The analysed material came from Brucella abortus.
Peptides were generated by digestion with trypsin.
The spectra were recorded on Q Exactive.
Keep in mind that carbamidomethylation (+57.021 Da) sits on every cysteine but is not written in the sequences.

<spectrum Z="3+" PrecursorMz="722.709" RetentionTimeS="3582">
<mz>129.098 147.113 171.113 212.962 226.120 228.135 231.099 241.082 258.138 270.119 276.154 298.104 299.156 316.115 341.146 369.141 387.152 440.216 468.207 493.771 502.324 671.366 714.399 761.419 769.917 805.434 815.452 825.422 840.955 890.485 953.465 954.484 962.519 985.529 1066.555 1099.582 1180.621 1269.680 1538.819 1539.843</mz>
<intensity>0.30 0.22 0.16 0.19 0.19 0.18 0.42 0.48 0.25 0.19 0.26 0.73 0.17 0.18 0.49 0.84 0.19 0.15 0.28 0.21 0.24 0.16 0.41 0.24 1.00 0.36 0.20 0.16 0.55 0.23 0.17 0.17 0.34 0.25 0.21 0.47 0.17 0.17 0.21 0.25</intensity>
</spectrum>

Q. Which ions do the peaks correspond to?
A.
y1: 147.113
int. AV: 171.113
int. GAV: 228.135
a2: 231.099
b2-H2O: 241.082
y2: 276.154
b3-H2O: 298.104
b3: 316.115
b4-H2O: 369.141
b4: 387.152
b5-H2O: 468.207
y4: 502.324
y6: 714.399
y14++: 769.917
y15++: 805.434
y7: 815.452
y16++: 840.955
y17++: 890.485
y8: 962.519
y9: 1099.582
y11: 1269.680
y14: 1538.819

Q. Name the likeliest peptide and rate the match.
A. EEGAVAAPTAGLHFTPDLLEK (99%)